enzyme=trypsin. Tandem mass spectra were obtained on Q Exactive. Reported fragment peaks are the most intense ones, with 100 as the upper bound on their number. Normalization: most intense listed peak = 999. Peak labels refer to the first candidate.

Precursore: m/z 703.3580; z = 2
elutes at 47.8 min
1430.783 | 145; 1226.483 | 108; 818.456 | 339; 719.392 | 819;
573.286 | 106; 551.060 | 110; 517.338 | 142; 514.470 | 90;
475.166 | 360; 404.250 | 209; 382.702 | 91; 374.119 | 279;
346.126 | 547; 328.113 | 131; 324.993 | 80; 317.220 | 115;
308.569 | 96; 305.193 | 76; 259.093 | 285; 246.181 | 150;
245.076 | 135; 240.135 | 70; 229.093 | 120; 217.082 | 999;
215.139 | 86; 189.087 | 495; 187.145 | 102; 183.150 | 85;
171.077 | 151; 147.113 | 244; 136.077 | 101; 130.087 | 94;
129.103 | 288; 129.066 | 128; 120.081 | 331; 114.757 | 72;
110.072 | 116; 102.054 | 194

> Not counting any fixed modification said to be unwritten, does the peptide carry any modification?
No.

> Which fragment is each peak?
imm E (102.054), y1-H2O (129.103), y1-NH3 (130.087), y1 (147.113), a2 (189.087), b2 (217.082), internal-DE (245.076), y2 (246.181), internal-EE (259.093), y3 (317.220), b3-H2O (328.113), b3 (346.126), internal-DEE (374.119), y4 (404.250), b4 (475.166), y5 (517.338), y7 (719.392), y8 (818.456)

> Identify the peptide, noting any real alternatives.
TDEELVSDLSAVK
ID confidence: high, 99%
Other contenders: none in contention

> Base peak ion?
m/z 217.082 is identified as b2, representing the first 2 residues (TD), charge 1+.

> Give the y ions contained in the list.
y1, y2, y3, y4, y5, y7 and y8.

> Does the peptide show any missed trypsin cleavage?
There are none.

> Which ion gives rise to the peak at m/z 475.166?
The signal at m/z 475.166 corresponds to b4, namely the first 4 residues (TDEE), charge 1+.